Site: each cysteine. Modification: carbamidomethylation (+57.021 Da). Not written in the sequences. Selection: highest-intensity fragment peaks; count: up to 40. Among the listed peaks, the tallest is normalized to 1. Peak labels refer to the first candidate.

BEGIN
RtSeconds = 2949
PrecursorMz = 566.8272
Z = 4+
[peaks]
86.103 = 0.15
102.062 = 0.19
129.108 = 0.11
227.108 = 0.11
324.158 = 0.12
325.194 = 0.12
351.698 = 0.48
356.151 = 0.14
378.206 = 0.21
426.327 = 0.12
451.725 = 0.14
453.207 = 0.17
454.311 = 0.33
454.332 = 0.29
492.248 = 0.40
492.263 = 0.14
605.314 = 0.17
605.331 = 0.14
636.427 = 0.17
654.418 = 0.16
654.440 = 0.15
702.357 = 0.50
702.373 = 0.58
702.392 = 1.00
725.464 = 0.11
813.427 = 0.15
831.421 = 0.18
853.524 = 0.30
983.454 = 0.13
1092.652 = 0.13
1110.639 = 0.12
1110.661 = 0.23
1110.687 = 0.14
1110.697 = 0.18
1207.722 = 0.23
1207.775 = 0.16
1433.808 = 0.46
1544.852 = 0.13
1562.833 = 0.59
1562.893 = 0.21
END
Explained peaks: internal EPP at 324.158, y7(2+) at 351.698, internal PEE at 356.151, y4 at 378.206, b4 at 454.311, y5 at 492.248, y6 at 605.331, b6-18 at 636.427, b6 at 654.440, y7 at 702.373, b7 at 725.464, y8-18 at 813.427, y8 at 831.421, b8 at 853.524, b10-18 at 1092.652, b10 at 1110.661, b11 at 1207.722, b13 at 1433.808, b14-18 at 1544.852, b14 at 1562.833
Sequence: RLLALSAQKEPPEEPLNSGSK
Certainty: near certain, 99%
Lower-ranked matches: none in contention
Elemental formula: C98H166N28O33 | Calculated mass: 2263.2172 Da | Share of listed intensity explained: 55% | Bonds covered: 11 of 20 | Stretches of unproven order: R1-A4, L5-S6, K9-E10, P12-E13, S18-K21

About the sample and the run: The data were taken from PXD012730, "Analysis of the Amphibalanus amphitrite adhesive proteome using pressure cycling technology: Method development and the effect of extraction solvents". Sample from Amphibalanus amphitrite. Recorded for this sample: material: adhesive (gummy glue). Enzyme used for proteolysis: trypsin. Recorded on TripleTOF 5600.